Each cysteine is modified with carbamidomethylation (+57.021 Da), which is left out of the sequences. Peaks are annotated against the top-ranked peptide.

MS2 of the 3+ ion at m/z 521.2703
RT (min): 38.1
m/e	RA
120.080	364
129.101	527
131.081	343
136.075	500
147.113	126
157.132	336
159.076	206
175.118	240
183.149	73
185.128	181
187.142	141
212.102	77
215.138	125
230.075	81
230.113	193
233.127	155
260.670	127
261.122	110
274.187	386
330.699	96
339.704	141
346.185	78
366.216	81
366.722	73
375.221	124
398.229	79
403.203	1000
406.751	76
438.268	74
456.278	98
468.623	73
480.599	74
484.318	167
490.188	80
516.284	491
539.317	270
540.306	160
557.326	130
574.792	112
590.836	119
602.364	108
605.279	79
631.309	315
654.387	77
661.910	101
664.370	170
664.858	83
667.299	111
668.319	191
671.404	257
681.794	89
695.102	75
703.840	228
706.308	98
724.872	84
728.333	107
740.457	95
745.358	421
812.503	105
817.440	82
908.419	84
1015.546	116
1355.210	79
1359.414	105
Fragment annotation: 175.118 = y1 +R, 346.185 = y3 +NG, 403.203 = y4 +G, 516.284 = y5 +L, 631.309 = y6 +D, 745.358 = y7 +N, 908.419 = y8 +Y, 230.113 = b2 +QT, 456.278 = b4 +LI, 557.326 = b5 +T, 654.387 = b6 +P, 817.440 = b7 +Y, 728.333 = y7-NH3, 212.102 = b2-H2O, 438.268 = b4-H2O, 539.317 = b5-H2O, 540.306 = b5-NH3, 490.188 = internal-PYND, 136.075 = imm. Y
Proposed peptide: QTLITPYNDLGNGR
Confidence: very strong, 99%
Theoretical neutral mass: 1560.7896 Da
Backbone bonds with an ion: 10 of 13
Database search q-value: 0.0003
Protein: F-actin-capping protein subunit alpha (cap-1, P34685)
Protein positions: 69-82
Neutral mass: 1560.789 Da

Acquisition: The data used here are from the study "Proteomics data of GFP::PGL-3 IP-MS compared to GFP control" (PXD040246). Species of origin: Caenorhabditis elegans. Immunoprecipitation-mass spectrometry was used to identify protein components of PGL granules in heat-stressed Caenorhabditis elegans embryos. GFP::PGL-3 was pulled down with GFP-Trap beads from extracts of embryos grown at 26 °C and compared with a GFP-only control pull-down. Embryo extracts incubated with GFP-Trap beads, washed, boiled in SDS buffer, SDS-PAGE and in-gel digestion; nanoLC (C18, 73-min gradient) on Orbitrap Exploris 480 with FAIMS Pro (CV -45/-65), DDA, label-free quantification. The peptides result from digestion with trypsin. Recorded with HCD fragmentation (instrument: Orbitrap Exploris 480).